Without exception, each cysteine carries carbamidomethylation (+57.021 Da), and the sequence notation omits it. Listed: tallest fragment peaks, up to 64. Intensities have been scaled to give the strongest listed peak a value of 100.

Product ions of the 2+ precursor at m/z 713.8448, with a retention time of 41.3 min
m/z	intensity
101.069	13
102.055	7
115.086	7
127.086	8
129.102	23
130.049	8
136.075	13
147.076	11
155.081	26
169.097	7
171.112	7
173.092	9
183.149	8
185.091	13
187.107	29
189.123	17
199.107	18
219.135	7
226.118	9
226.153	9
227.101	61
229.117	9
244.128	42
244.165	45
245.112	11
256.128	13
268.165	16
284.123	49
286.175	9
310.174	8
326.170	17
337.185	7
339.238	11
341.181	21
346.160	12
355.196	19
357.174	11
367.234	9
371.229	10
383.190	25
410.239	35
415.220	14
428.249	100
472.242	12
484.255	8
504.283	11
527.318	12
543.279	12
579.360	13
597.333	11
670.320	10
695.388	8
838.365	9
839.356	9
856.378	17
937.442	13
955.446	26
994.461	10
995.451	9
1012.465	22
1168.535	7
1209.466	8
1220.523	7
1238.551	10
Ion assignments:
y2	189.12
y4	415.22
y5	472.24
b2	171.11
b5	484.26
b7	670.32
b9	856.38
b10	955.45
b11	1012.47
b13	1238.55
b9-H2O	838.37
b9-NH3	839.36
b10-H2O	937.44
b11-H2O	994.46
b11-NH3	995.45
immonium Q	101.07
immonium E	102.06
Putative IDs:
  VAQGQGEGEVGPEVA	secure
Mods: none
Formula: C59H95N17O24
Calculated mass: 1425.6736 Da
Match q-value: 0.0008
Measured neutral mass: 1425.675 Da
Order not fixed by the main ion series: V1-A2, Q3-Q5, G6-E7, G8-E9, P12-E13, V14-A15

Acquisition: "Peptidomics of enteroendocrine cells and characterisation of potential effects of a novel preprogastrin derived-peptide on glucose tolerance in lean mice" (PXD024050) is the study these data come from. The biological source of the sample is Mus musculus. Enzyme field: none; sample not digested. MS/MS acquired on Q Exactive.